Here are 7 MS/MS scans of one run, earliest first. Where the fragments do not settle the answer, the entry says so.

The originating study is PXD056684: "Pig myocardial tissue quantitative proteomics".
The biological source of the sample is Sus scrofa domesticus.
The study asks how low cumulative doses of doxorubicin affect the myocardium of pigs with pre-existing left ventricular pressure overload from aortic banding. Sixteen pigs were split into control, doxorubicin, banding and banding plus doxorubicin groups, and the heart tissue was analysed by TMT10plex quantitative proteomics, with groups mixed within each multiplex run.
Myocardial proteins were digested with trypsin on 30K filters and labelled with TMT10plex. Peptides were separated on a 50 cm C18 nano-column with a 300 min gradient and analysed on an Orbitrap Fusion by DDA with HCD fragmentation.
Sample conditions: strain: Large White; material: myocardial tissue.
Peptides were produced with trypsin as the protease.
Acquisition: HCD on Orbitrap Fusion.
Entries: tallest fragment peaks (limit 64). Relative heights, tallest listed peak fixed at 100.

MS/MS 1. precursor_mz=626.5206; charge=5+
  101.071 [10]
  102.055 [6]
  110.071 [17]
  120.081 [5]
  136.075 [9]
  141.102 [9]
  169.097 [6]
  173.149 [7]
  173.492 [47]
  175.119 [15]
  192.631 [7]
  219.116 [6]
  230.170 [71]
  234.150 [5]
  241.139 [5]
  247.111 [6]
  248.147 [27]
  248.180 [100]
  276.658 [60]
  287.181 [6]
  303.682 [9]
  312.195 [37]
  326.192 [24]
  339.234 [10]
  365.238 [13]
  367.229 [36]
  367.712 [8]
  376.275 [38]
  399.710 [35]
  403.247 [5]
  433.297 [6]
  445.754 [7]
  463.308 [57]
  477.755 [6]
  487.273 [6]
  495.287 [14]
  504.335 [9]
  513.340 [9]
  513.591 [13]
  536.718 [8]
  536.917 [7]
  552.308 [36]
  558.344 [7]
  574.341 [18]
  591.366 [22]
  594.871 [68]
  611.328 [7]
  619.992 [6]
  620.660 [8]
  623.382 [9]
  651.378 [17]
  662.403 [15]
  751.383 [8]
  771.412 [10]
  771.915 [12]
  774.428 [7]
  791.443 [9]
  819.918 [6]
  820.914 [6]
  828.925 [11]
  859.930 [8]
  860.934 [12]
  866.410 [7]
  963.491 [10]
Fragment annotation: immonium Q at 101.07 | immonium E at 102.06 | immonium H at 110.07 | immonium Y at 136.08 | int VM[Oxidation]-CO at 219.12 | cleaved tag at 230.17 | int VM[Oxidation] at 247.11 | b2 2+ at 248.15 | b3 2+ at 276.66 | y3-H2O 2+ at 287.18 | b4 2+ at 326.19 | a1 at 339.23 | b1 at 367.23 | y1 at 376.28 | b5 2+ at 399.71 | y2 at 463.31 | b7 2+ at 477.76 | b2 at 495.29 | b3 at 552.31 | y3-NH3 at 574.34 | y3 at 591.37 | a4 at 623.38 | b4 at 651.38 | y4 at 662.40 | y5 at 791.44 | y7 at 963.49
Leading candidate: [TMT6plex]-HQGVM[Oxidation]VGMGQK[TMT6plex]DC[Carbamidomethyl]YVGDEAQSK[TMT6plex] selected as M+1 (fairly confident)
Modifications: a TMT 6/10/11-plex tag on the N-terminus, oxidation on M5, a TMT 6/10/11-plex tag on K11, carbamidomethylation on C13 and a TMT 6/10/11-plex tag on K22 | Elemental formula: C123[13C]12H218N33[15N]3O42S3

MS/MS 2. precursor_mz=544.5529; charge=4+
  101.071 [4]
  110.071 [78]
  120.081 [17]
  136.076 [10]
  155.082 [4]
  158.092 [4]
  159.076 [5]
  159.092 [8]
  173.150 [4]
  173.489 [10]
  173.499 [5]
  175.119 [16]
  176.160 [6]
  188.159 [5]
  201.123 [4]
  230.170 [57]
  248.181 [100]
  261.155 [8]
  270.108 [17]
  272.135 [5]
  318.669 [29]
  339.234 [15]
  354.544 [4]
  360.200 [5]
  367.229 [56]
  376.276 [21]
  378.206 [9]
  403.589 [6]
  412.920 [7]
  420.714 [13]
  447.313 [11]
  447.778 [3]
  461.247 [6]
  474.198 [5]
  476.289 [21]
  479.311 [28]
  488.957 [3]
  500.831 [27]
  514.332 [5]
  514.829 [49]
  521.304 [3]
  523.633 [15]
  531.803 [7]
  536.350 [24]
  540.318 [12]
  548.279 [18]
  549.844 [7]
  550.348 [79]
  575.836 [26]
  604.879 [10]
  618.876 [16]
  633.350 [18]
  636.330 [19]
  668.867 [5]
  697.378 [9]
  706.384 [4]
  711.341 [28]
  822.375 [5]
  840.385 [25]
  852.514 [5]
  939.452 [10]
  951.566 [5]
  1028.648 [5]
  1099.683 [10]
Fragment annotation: immonium H at 110.07 | immonium Y at 136.08 | y1-NH3 at 158.09 | y1 at 175.12 | cleaved tag at 230.17 | y2-NH3 at 272.14 | y3 at 360.20 | y4 at 461.25 | b3 at 514.33 | y5 at 548.28 | y6 at 711.34 | y7-H2O at 822.38 | y7 at 840.39 | y8 at 939.45
Leading candidate: [TMT6plex]-ARGITINAAHVEYSTANR selected as M+2 (fairly confident)
Modifications: a TMT 6/10/11-plex tag on the N-terminus | Elemental formula: C90[13C]4H154N29[15N]O29

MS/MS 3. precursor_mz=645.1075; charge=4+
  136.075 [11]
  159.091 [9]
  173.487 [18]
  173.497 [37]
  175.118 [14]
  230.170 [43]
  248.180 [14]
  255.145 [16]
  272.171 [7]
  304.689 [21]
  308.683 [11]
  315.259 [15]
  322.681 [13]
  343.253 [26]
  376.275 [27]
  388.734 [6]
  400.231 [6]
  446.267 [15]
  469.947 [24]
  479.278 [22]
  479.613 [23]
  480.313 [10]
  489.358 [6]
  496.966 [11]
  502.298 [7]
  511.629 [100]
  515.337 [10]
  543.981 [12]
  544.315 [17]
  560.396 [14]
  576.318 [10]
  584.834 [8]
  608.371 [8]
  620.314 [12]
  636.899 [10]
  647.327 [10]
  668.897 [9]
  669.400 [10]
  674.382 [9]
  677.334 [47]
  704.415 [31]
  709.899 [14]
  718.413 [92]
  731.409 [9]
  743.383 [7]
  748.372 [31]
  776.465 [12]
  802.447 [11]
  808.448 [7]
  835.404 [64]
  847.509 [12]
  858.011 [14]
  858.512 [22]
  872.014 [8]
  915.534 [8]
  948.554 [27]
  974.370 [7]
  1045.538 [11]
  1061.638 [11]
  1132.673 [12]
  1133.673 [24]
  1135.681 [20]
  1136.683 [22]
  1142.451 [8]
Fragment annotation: immonium Y at 136.08 | y1 at 175.12 | cleaved tag at 230.17 | y2-NH3 at 255.15 | y2 at 272.17 | b3 2+ at 322.68 | y3 at 400.23 | b11 3+ at 479.28 | b11 3+ isotope at 479.61 | b12 3+ at 511.63 | b13 3+ at 543.98 | b13 3+ isotope at 544.32 | b8-NH3 2+ at 576.32 | b8 2+ at 584.83 | y5 at 620.31 | b10-NH3 2+ at 674.38 | y6 at 677.33 | b11-NH3 2+ at 709.90 | b11 2+ at 718.41 | y7 at 748.37 | y8 at 835.40 | b14 2+ at 872.01 | y10 at 1045.54
Leading candidate: [TMT6plex]-REEAPSLRPVAPPISAGGYQPR (confident)
Modifications: a TMT 6/10/11-plex tag on the N-terminus | Elemental formula: C111[13C]4H186N33[15N]O33 | Precursor mass error: -0.7 ppm

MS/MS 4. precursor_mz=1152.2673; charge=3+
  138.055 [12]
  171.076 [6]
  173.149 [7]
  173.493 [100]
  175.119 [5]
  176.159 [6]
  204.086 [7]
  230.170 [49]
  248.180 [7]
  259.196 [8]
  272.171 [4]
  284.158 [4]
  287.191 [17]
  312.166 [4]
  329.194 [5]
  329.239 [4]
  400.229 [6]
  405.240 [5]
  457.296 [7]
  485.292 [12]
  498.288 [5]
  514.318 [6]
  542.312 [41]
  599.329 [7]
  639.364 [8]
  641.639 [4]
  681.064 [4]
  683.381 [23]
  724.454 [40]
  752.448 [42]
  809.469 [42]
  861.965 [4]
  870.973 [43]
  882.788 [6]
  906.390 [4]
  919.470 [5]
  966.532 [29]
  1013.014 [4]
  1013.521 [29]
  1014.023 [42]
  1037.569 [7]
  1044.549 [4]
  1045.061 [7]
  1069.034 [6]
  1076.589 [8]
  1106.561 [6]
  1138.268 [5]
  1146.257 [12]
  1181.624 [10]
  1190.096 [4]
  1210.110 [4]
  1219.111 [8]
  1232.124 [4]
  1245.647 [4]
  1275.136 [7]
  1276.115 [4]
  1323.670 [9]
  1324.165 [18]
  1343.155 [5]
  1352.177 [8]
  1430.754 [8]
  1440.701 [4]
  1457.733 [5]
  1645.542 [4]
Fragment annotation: int P[Oxidation]G at 171.08 | y1 at 175.12 | cleaved tag at 230.17 | a1 at 259.20 | y2 at 272.17 | int P[Oxidation]GL at 284.16 | b1 at 287.19 | y3-NH3 at 312.17 | y3 at 329.19 | y4 at 400.23 | a3 at 457.30 | b3 at 485.29 | a4 at 514.32 | b4 at 542.31 | b5 at 639.36 | y7 at 683.38 | a6 at 724.45 | b6 at 752.45 | b7 at 809.47 | y10 at 966.53 | y11 at 1037.57 | b18 2+ at 1044.55 | b10 at 1076.59 | parent-H2O 3+ at 1146.26 | y13 at 1181.62 | y23 2+ at 1190.10 | y24-NH3 2+ at 1210.11 | y25 2+ at 1275.14 | y26 2+ at 1323.67 | y26 2+ isotope at 1324.17 | y27 2+ at 1352.18
Leading candidate: [TMT6plex]-GPTGPIGPP[Oxidation]GP[Oxidation]AGQP[Oxidation]GDK[TMT6plex]GESGAP[Oxidation]GLP[Oxidation]GIAGPR (tentative)

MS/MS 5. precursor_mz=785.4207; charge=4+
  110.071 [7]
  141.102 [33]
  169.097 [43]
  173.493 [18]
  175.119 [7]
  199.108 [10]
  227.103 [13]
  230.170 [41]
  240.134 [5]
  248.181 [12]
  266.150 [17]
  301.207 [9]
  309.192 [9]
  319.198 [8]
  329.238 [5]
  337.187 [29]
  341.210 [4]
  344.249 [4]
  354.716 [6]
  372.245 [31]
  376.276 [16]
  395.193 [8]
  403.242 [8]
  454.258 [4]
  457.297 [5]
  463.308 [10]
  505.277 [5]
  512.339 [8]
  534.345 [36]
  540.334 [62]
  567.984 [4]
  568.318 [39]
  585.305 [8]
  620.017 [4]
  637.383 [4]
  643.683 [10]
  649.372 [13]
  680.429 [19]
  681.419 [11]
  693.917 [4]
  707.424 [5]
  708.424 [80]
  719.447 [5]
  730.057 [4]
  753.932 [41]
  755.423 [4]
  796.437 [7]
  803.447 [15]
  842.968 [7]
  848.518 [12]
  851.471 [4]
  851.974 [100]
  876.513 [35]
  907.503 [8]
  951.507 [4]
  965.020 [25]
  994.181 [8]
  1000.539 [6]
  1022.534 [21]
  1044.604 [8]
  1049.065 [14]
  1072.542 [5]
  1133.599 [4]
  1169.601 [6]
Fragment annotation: immonium H at 110.07 | y1 at 175.12 | cleaved tag at 230.17 | b1 at 329.24 | b2 at 457.30 | y14 3+ at 620.02 | y10 2+ at 693.92 | b6 at 951.51
Leading candidate: [TMT6plex]-VQHELDEAEERADIAESQVNK[TMT6plex]LR selected as M+1 (tentative)

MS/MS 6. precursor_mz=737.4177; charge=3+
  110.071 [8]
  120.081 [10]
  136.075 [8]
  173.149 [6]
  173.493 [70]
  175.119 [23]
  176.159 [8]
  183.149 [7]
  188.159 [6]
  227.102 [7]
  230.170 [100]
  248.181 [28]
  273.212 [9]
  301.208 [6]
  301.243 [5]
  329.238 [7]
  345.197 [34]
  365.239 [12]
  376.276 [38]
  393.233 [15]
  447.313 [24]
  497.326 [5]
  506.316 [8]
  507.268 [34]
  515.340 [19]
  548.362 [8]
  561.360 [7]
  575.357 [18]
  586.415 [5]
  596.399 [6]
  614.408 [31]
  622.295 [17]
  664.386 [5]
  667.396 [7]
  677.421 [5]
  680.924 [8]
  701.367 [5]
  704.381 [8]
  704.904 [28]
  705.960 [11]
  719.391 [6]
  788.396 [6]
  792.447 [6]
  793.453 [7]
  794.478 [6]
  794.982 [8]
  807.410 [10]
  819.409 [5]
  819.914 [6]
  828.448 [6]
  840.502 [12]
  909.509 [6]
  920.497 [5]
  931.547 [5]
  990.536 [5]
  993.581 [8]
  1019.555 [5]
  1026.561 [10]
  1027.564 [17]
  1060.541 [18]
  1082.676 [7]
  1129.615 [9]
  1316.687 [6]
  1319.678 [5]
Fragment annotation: immonium F at 120.08 | immonium Y at 136.08 | y1 at 175.12 | cleaved tag at 230.17 | a1 at 365.24 | b1 at 393.23 | b2 at 506.32 | y4 at 507.27 | b6 2+ at 575.36 | y5 at 622.30 | b4 at 664.39 | b5 at 792.45 | b5 isotope at 793.45 | b10 2+ at 794.48 | b10 2+ isotope at 794.98 | y9 at 1060.54
Leading candidate: [TMT6plex]-YLSAQK[TMT6plex]PLLDDGQFR selected as M+1 (confident)
Modifications: a TMT 6/10/11-plex tag on the N-terminus and a TMT 6/10/11-plex tag on K6 | Elemental formula: C95[13C]8H163N23[15N]2O28

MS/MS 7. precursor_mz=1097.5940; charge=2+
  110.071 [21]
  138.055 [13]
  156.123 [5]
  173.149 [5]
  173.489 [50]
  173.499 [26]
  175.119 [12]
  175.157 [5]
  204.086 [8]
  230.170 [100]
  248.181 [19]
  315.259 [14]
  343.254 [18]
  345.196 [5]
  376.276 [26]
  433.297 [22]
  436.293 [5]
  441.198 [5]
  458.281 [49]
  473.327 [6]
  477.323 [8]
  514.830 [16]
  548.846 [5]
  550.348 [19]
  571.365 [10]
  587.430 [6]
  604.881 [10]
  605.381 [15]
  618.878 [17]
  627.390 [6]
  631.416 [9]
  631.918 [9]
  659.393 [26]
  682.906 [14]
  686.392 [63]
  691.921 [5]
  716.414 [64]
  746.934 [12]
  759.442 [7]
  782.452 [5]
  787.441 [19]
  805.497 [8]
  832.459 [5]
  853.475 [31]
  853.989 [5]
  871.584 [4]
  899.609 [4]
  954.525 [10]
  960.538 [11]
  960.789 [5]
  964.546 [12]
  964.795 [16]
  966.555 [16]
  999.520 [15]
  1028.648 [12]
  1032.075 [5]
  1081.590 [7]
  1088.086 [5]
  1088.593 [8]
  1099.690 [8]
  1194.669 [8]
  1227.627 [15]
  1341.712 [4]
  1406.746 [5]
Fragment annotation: immonium H at 110.07 | cleaved tag at 230.17 | a1 at 315.26 | b1 at 343.25 | y1 at 376.28 | y2 at 433.30 | int PDID at 441.20 | b2 at 458.28 | b3 at 571.37 | y4 at 659.39 | b4 at 686.39 | y5 at 716.41 | a5 at 759.44 | b5 at 787.44 | y6 at 853.48 | y7 at 966.56 | b7 at 999.52 | y8 at 1081.59 | parent-H2O 2+ at 1088.09 | parent-H2O 2+ isotope at 1088.59 | y9 at 1194.67 | b9 at 1227.63 | y11 at 1406.75
Leading candidate: [TMT6plex]-LDIDTPDIDIHGPEGK[TMT6plex] selected as M+1 (confident)
Modifications: a TMT 6/10/11-plex tag on the N-terminus and a TMT 6/10/11-plex tag on K16 | Elemental formula: C91[13C]8H159N21[15N]2O32